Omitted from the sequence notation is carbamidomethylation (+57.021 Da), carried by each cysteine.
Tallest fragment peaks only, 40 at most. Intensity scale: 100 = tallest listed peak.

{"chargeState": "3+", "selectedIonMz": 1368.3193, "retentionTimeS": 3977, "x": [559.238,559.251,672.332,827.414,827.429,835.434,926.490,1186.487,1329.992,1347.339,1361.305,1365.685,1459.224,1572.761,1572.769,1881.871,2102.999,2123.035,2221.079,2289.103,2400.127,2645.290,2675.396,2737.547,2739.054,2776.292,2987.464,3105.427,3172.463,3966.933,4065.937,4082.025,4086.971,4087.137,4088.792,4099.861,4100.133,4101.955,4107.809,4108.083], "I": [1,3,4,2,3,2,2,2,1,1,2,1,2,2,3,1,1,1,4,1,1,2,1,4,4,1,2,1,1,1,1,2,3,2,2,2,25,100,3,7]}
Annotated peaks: {"835.434": "y8", "1572.769": "y14", "2102.999": "y19", "2289.103": "y21", "1459.224": "y27^2", "1186.487": "b11", "3105.427": "b29"}
Candidate: VYTMDMN[Deamidated]ATSAPSSPLFSVTNSIDPYSNLYGFNVVN[Deamidated]GK
Confidence in the match: very low, 30%
Alternative assignments: VYTMDMNATSAPSSPLFSVTNSIDPYSNLYGFNVVN[Deamidated]GK via the M+1 peak (very low, 15%); VYTMDMN[Deamidated]ATSAPSSPLFSVTNSIDPYSNLYGFN[Deamidated]VVNGK (very low, 5%)

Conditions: Sample organism: Chryseobacterium nematophagum. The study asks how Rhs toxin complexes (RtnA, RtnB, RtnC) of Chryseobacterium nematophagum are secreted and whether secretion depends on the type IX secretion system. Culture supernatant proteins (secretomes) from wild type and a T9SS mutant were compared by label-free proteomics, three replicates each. Experimental condition: material: culture supernatant (secreted proteins); time: overnight culture; extract: TCA precipitation. The sample was digested using trypsin. Acquisition was done on timsTOF HT.